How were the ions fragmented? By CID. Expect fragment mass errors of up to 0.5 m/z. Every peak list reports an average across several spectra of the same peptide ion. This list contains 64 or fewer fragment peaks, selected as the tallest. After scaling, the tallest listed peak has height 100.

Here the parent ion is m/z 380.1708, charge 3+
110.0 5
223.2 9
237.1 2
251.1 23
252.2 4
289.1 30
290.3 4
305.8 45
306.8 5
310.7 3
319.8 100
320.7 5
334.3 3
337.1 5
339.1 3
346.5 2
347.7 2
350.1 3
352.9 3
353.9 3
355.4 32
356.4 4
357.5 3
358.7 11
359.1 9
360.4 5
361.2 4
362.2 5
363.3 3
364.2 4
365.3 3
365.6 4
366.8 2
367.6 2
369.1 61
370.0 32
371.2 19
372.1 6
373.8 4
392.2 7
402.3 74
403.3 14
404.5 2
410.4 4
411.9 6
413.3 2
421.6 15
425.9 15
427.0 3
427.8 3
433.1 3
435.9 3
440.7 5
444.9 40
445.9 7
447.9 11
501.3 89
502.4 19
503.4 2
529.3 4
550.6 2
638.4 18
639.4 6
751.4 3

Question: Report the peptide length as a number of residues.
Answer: 10 residues in total.

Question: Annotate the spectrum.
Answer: 319.8 -> b6^2+ | 501.3 -> y4 | 402.3 -> y3 | 369.1 -> b7^2+ | 289.1 -> y2 | 251.1 -> y4^2+ | 502.4 -> y4 13C | 638.4 -> b6 | 425.9 -> b8^2+ | 447.9 -> b4 | 639.4 -> b6 13C

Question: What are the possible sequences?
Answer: M(ox)GENCSVLNR
Confidence: 0.95

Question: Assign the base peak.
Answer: The peak at m/z 319.8 is b6^2+: the first 6 residues (MGENCS), charge 2+.

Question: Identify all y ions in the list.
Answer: y2, y3 and y4.